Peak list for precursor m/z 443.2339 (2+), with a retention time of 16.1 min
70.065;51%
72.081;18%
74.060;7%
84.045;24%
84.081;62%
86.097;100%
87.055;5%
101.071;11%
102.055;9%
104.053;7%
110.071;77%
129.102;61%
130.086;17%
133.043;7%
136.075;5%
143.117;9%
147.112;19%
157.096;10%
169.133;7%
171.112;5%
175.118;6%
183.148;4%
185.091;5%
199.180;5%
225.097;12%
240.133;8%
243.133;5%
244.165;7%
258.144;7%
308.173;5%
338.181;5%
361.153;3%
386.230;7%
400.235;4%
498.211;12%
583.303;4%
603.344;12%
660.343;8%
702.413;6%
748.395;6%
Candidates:
  HSLC(cam)LQK (confidence 99%)
Mods: carbamidomethylation on C4 | Elemental formula: C37H64N12O11S | Mass error: -0.6 ppm | Intensity explained: 66% | Bonds covered: 5 of 6 | Protein match: Exocyst complex component 5 (MEDL_61984, A0A8S3V1N5) | Residues: 507-513 | Taxon: Mytilus edulis | Order not fixed by the main ion series: L5-Q6
Marked peaks: 147.112 is y1 +K, 748.395 is y6, 225.097 is b2 +HS, 338.181 is b3 +L, 498.211 is b4 +C(cam), 129.102 is y1-H2O, 130.086 is y1-NH3, 258.144 is y2-NH3, 361.153 is int SLC(cam), 84.045 is imm Q-NH3, 84.081 is imm K-NH3, 86.097 is imm L/I, 101.071 is imm Q, 110.071 is imm H, 133.043 is imm C(cam)

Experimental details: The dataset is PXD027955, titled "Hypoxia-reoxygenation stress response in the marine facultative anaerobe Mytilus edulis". The biological material was derived from Mytilus edulis. Sample details: material: digestive gland mitochondria; extract: phosphoprotein enrichment; treatment: normoxic control. Enzyme: trypsin. Instrument for these spectra: Q Exactive.